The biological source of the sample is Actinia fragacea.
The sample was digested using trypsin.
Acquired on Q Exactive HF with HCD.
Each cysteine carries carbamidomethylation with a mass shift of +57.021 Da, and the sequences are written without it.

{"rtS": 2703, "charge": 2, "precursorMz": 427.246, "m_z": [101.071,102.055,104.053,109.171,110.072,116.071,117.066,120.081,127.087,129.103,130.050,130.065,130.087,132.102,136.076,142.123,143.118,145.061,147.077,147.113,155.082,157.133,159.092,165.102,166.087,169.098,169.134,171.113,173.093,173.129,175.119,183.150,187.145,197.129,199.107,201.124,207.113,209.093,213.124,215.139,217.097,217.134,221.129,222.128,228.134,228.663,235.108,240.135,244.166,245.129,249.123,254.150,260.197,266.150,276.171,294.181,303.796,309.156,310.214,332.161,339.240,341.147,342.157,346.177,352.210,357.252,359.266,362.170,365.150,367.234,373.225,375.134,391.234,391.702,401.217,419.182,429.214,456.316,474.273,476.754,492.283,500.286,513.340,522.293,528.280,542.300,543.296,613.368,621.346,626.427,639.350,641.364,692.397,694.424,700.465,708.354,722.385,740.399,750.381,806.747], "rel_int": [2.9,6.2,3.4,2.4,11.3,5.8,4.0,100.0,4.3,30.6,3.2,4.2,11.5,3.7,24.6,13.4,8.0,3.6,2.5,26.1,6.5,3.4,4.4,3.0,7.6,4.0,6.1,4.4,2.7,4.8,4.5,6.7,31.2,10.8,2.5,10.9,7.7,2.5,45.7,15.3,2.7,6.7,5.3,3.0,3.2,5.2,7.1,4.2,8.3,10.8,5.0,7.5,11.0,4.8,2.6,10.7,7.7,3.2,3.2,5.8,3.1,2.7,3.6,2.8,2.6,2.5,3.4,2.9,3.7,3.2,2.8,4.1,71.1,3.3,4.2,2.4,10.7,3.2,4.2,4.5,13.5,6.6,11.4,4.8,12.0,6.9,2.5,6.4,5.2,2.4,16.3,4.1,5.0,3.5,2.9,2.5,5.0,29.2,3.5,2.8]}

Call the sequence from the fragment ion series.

At charge 2+, a precursor m/z of 427.246 gives a neutral mass of 852.477 Da.

y series, C-terminal residue first, counted from water plus a proton (19.018):
y1 147.113: +128.095 = K
y2 294.181: +147.068 = F
y3 391.234: +97.053 = P
y4 492.283: +101.049 = T
y5 639.350: +147.067 = F
y6 740.399: +101.049 = T
Gap between the last y ion and the whole peptide (MH+): 113.09 = L/I

Assigned peptide ITFTPFK, theoretical mass 852.475 Da. Telling L from I takes more than these masses.

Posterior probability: 0.99
Peak annotations: 147.113: y1 +K; 294.181: y2 +F; 391.234: y3 +P; 492.283: y4 +T; 639.350: y5 +F; 740.399: y6 +T; 215.139: b2 +IT; 129.103: y1-H2O; 130.087: y1-NH3; 276.171: y2-H2O; 373.225: y3-H2O; 474.273: y4-H2O; 621.346: y5-H2O; 722.385: y6-H2O; 197.129: b2-H2O; 542.300: b5-H2O; 187.145: a2; 171.113: TP-CO internal; 199.107: TP internal; 217.134: PF-CO internal; 221.129: TF-CO internal; 245.129: PF internal; 249.123: TF internal; 346.177: FTP internal; 120.081: imm. F